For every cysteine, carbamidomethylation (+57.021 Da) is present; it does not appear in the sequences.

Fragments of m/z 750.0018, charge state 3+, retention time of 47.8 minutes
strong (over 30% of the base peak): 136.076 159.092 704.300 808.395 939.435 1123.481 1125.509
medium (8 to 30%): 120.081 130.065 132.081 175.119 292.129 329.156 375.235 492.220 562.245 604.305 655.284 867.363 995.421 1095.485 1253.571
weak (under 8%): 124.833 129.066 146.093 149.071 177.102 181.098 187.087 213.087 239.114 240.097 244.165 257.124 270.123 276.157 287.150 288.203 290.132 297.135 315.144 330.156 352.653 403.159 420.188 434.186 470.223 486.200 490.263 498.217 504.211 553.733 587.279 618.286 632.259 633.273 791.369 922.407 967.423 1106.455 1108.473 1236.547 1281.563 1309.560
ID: RGDYPDYQQWMGFNDSIR (prob. 99%)
Modified residues: none
Formula: C99H138N28O31S
Share of listed intensity explained: 90%
Backbone bonds with an ion: 13 of 17
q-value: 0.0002
Neutral mass: 2246.984 Da
Order not fixed by the main ion series: R1-D3, P5-D6, G12-F13
Annotation:
120.081 F immonium
136.076 Y immonium
159.092 W immonium
175.119 y1
213.087 PD internal
257.124 QQ internal
287.150 QW-CO internal
288.203 y2
292.129 YQ internal
315.144 QW internal
329.156 b3
352.653 b6 2+
375.235 y3
420.188 YQQ internal
434.186 b7 2+
470.223 y8 2+
490.263 y4
492.220 b4
498.217 b8 2+
504.211 PDYQ internal
553.733 b9-NH3 2+
562.245 b9 2+
587.279 y5-NH3
604.305 y5
618.286 y10-H2O 2+
655.284 b10 2+
704.300 b6
791.369 y7-NH3
808.395 y7
867.363 b7
922.407 y8-NH3
939.435 y8
967.423 a8
995.421 b8
1095.485 a9
1106.455 b9-NH3
1123.481 b9
1125.509 y9
1236.547 y10-NH3
1253.571 y10
1281.563 a10
1309.560 b10

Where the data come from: Sample from Bos taurus. Digestion enzyme: trypsin. Instrument: Q Exactive Plus, HCD.